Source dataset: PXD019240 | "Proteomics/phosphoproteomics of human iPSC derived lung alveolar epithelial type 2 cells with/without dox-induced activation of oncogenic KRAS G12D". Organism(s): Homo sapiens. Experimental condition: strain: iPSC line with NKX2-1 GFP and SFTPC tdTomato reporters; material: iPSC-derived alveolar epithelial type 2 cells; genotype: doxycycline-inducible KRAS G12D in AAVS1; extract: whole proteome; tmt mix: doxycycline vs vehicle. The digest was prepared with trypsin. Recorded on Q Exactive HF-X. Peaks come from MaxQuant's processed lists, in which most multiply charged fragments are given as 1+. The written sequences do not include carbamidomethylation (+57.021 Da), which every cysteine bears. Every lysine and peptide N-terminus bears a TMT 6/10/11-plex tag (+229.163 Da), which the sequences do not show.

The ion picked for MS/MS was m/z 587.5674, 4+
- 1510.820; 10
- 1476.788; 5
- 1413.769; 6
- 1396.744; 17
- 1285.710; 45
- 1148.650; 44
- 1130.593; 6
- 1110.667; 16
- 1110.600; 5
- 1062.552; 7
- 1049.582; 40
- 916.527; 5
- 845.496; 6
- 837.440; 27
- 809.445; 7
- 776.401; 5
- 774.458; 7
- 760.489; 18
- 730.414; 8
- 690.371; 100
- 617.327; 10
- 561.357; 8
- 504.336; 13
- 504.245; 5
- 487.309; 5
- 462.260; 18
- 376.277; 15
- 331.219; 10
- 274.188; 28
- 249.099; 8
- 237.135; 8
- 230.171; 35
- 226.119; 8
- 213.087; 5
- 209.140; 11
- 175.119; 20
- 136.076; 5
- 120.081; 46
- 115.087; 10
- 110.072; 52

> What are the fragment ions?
{"690.371": "b4", "110.072": "imm H", "120.081": "imm F", "1285.710": "y9", "1148.650": "y8", "1049.582": "y7", "230.171": "cleaved tag", "274.188": "y2", "837.440": "b5", "175.119": "y1", "462.260": "b2", "760.489": "y4", "1396.744": "y10-NH3", "209.140": "HV-CO internal", "331.219": "b1", "1510.820": "y11", "237.135": "HV internal", "226.119": "PQ internal", "809.445": "a5", "1062.552": "b7", "1413.769": "y10", "487.309": "KE internal"}

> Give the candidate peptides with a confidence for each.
{"TMLDFPQHVSSDKEVR": "confident, 99%"}